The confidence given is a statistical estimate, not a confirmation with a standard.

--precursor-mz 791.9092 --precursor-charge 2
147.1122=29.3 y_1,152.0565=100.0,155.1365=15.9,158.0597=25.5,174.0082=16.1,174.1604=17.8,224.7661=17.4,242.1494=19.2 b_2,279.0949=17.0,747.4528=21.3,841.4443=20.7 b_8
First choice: LQENSAVVGDYFLK
Assignment confidence: 0.60
Observed mass: 1581.804 Da

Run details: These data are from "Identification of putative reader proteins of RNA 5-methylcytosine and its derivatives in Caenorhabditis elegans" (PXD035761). Sample species: Caenorhabditis elegans. The sample: material: whole worm lysate, RNA bait pulldown; time: gravid adult; medium: NGM plates with E. coli HB101. The protease used was trypsin. The data come from Q Exactive. These are deconvoluted peaks, so an ion of higher charge, the precursor included, can appear at its 1+ m/z.